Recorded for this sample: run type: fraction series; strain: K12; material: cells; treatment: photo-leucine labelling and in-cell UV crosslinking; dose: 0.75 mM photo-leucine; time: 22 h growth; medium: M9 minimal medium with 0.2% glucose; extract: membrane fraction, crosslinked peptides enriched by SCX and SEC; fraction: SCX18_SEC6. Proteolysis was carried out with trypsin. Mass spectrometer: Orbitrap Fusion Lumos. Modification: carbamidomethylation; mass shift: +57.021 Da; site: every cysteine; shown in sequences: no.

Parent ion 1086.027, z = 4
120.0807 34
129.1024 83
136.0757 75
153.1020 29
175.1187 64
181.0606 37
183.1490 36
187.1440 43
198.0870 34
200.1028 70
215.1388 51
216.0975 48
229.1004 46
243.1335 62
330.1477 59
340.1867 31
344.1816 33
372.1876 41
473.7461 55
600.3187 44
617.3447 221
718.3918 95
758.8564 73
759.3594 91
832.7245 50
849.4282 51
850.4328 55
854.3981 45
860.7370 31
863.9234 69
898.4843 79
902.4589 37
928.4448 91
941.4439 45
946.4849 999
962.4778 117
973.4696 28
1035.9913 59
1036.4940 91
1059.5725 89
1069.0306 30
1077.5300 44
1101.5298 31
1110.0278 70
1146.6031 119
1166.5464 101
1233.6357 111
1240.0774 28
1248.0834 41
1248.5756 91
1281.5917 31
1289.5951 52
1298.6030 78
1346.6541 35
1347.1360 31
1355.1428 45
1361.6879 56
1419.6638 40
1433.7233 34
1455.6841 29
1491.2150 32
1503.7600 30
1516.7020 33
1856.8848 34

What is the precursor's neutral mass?
Taking the proton mass 1.00728 off the m/z and then multiplying by 4 gives 4340.079 Da.

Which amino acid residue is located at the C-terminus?
The residue is arginine (R).

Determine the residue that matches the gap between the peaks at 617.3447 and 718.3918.
That is a gap of 101.0471, so it matches threonine (T) (residue mass 101.0477).

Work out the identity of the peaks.
y1 (175.1187), y5 (617.3447), y6 (718.3918), y7 (849.4282), y8 (946.4849), y8^2+ (473.7461), y9 (1059.5725), y10 (1146.6031), y11 (1233.6357), y12 (1361.6879), y14 (1503.7600), b4 (372.1876), b14 (1516.7020), b14^2+ (758.8564), b16^2+ (863.9234), b17^2+ (928.4448), b19^2+ (1035.9913), b21^2+ (1166.5464), b22^2+ (1248.0834), b23^2+ (1298.6030), b24^2+ (1355.1428), b25^2+ (1419.6638), y5-NH3 (600.3187), b3-H2O^2+ (120.0807), b23-H2O^2+ (1289.5951), internal TL-CO (187.1440), internal SQ-H2O (198.0870), internal AQ (200.1028), internal TL (215.1388), internal SQ (216.0975), internal PM (229.1004), internal LE (243.1335), internal PMT (330.1477), internal PIE (340.1867), internal TLE (344.1816), Imm-Y (136.0757), b14^2+ isotope (759.3594), y7 isotope (850.4328), b19^2+ isotope (1036.4940), b22^2+ isotope (1248.5756)

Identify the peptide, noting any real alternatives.
AKGDALEM[Oxidation]LDREGNPIESQFNYTLEAAQSSLPMTPMTLR
Probability: 0.98

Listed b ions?
b4, b14, b16, b17, b19, b21, b22, b23, b24 and b25.